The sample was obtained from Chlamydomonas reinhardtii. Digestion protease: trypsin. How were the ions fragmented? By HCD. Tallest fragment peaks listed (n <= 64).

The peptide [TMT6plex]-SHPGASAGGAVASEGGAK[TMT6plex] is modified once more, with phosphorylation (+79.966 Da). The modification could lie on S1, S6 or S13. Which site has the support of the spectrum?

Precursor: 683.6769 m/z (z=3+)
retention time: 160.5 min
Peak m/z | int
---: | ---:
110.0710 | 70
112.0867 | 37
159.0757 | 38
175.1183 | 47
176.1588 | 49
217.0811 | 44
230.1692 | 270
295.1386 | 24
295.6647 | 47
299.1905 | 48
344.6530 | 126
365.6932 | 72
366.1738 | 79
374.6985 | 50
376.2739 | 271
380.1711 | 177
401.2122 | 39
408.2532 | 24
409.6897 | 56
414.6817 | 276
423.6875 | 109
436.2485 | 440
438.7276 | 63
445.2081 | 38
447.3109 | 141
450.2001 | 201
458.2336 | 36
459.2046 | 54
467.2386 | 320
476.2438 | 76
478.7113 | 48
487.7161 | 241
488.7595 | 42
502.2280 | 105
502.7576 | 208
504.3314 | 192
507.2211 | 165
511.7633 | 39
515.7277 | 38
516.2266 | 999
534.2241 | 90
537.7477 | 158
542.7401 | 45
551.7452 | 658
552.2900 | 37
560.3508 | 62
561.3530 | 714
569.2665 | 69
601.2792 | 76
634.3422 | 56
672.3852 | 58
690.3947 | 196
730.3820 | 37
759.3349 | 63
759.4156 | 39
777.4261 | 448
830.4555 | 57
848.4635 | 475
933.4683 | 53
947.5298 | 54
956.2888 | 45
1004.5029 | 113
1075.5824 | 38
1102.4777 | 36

Compatible with b4 2+ at 344.6530, b5 2+ at 380.1711 and b2 at 534.2241: S1. Not compatible: S6. The modification must be on S1, not on S13, to fit b9 2+ at 516.2266, b10 2+ at 551.7452 and y7 at 848.4635. [TMT6plex]-S[Phospho]HPGASAGGAVASEGGAK[TMT6plex], modified at S1.

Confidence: secure
Interpreted peaks: 110.0710 H immonium, 159.0757 int(AS), 217.0811 int(SE), 230.1692 tag ion, 295.6647 b4-H3PO4 2+, 344.6530 b4 2+, 374.6985 b6-H3PO4 2+, 376.2739 y1, 380.1711 b5 2+, 414.6817 b6-H2O 2+, 423.6875 b6 2+, 436.2485 b2-H3PO4, 438.7276 b8-H3PO4 2+, 447.3109 y2, 450.2001 b7-H2O 2+, 459.2046 b7 2+, 467.2386 b9-H3PO4 2+, 478.7113 b8-H2O 2+, 487.7161 b8 2+, 502.7576 b10-H3PO4 2+, 504.3314 y3, 507.2211 b9-H2O 2+, 516.2266 b9 2+, 534.2241 b2, 542.7401 b10-H2O 2+, 551.7452 b10 2+, 552.2900 b11-H3PO4 2+, 561.3530 y4, 601.2792 b11 2+, 672.3852 y5-H2O, 690.3947 y5, 759.3349 b5, 759.4156 y6-H2O, 777.4261 y6, 830.4555 y7-H2O, 848.4635 y7, 933.4683 b9-H3PO4, 947.5298 y8, 1004.5029 b10-H3PO4, 1075.5824 y10, 1102.4777 b10